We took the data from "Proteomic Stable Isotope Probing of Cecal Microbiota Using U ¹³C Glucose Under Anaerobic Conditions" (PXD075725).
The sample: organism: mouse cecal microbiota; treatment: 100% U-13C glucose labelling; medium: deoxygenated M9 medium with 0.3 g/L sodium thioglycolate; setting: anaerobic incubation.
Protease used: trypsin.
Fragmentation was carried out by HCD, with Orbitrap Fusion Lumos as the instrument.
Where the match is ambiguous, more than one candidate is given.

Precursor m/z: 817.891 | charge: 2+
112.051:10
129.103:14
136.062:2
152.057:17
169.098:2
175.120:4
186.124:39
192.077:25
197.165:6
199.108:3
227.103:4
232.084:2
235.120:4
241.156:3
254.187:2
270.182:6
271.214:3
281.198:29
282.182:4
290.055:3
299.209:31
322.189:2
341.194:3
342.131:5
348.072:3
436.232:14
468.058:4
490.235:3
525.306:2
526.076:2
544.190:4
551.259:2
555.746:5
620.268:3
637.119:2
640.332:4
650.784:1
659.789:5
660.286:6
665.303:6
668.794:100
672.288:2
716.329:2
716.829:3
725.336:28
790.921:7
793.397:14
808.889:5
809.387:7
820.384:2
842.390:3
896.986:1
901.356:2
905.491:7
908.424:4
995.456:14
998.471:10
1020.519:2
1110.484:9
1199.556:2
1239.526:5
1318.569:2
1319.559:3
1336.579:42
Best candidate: GKLPEDSDKNDNFR (99%)
Mods: none; Elemental formula: C68H107N21O26; Intensity explained: 75%; Backbone bonds with an ion: 12 of 13; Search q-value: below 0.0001; Measured neutral mass: 1633.767 Da; Order taken from the database: G1-K2
Identified fragments: [(175.120, "y1"), (322.189, "y2"), (436.232, "y3"), (551.259, "y4"), (665.303, "y5"), (793.397, "y6"), (908.424, "y7"), (995.456, "y8"), (1110.484, "y9"), (555.746, "y9²⁺"), (1239.526, "y10"), (620.268, "y10²⁺"), (1336.579, "y11"), (668.794, "y11²⁺"), (725.336, "y12²⁺"), (186.124, "b2"), (299.209, "b3"), (525.306, "b5"), (640.332, "b6"), (842.390, "b8"), (1199.556, "b11"), (1318.569, "y11-H2O"), (1319.559, "y11-NH3"), (659.789, "y11-H2O²⁺"), (660.286, "y11-NH3²⁺"), (716.329, "y12-H2O²⁺"), (716.829, "y12-NH3²⁺"), (169.098, "b2-NH3"), (281.198, "b3-H2O"), (282.182, "b3-NH3"), (271.214, "a3"), (808.889, "precursor-H2O²⁺"), (809.387, "precursor-NH3²⁺"), (199.108, "internal PE-CO"), (227.103, "internal PE"), (342.131, "internal PED"), (544.190, "internal PEDSD"), (672.288, "internal PEDSDK")]